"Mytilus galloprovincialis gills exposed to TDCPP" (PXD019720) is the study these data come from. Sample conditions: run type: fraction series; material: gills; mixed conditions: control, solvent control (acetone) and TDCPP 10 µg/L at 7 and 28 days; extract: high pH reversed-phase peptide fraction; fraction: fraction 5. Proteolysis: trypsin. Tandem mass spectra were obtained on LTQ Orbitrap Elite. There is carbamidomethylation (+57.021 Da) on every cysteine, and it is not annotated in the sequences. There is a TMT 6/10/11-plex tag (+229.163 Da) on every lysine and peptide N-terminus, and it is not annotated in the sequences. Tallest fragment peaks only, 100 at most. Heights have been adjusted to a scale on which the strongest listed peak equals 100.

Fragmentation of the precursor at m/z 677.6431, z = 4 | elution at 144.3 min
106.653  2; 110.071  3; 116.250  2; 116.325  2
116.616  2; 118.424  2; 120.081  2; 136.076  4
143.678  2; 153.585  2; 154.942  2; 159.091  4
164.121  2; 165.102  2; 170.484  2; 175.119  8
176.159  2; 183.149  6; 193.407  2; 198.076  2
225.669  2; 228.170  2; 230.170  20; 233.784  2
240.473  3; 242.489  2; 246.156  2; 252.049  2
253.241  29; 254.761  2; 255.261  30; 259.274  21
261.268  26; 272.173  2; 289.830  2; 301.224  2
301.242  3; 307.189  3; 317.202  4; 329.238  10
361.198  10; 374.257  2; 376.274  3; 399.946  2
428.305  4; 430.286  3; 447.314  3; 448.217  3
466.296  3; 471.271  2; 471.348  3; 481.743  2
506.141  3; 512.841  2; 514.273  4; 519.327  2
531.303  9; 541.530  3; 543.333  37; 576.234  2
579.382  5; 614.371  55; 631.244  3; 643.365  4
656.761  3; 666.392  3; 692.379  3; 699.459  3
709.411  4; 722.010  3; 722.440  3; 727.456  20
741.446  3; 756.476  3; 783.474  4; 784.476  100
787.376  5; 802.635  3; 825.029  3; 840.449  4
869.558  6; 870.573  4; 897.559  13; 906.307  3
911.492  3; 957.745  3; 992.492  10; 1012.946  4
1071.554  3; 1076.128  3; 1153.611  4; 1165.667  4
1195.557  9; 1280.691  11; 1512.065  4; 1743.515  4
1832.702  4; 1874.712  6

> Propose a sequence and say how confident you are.
VVDALGIPIDGKGPLGTDERAR
ID confidence: very high
Could also be: nothing close

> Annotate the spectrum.
175.119 (y1) | 246.156 (y2) | 531.303 (y4) | 1071.554 (y10) | 329.238 (b1) | 428.305 (b2) | 543.333 (b3) | 614.371 (b4) | 727.456 (b5) | 784.476 (b6) | 897.559 (b7) | 514.273 (y4-NH3) | 301.242 (a1) | 699.459 (a5) | 756.476 (a6) | 230.170 (tag ion)

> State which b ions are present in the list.
b1, b2, b3, b4, b5, b6 and b7.

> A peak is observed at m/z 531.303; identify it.
The peak at m/z 531.303 is y4: the last 4 residues (ERAR), charge 1+.

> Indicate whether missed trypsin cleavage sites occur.
missed=2; after K12 and R20.